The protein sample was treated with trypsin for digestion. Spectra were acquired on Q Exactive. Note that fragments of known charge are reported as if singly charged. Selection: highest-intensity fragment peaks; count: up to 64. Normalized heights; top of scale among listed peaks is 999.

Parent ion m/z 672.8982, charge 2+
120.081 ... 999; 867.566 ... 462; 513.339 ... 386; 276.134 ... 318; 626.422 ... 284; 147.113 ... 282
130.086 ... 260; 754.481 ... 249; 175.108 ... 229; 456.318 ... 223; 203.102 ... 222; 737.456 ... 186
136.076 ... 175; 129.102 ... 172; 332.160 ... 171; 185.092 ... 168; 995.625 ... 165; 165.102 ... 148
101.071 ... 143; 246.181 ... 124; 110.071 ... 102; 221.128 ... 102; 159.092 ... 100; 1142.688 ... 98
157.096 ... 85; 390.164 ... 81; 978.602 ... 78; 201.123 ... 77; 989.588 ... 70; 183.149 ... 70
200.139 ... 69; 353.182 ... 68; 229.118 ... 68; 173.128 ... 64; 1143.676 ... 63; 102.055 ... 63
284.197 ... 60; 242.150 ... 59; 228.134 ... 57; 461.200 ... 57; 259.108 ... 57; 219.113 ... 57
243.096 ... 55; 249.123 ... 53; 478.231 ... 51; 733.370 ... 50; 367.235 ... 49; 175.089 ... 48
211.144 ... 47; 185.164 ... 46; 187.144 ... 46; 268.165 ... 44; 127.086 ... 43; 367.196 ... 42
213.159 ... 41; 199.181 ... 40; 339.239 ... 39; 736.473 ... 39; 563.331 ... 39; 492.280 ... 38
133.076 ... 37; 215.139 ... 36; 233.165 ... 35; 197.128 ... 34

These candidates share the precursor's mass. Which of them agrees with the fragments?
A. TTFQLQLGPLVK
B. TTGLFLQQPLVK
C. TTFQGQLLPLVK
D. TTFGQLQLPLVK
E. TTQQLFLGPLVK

Choice A, TTFQLQLGPLVK.

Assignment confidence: secure
Annotated peaks:
- y1, 147.113
- y2, 246.181
- y4, 456.318
- y5, 513.339
- y6, 626.422
- y7, 754.481
- y8, 867.566
- y9, 995.625
- y10, 1142.688
- b2, 203.102
- b4, 478.231
- y1-H2O, 129.102
- y1-NH3, 130.086
- y7-NH3, 737.456
- y9-NH3, 978.602
- b2-H2O, 185.092
- b3-H2O, 332.160
- b4-NH3, 461.200
- a2, 175.108
- int. PL-CO, 183.149
- int. LV-CO, 185.164
- int. PL, 211.144
- int. LV, 213.159
- int. TF-CO, 221.128
- int. QL, 242.150
- int. TF, 249.123
- int. LGP, 268.165
- int. FQ, 276.134
- int. GPLV, 367.235
- immonium Q, 101.071
- immonium F, 120.081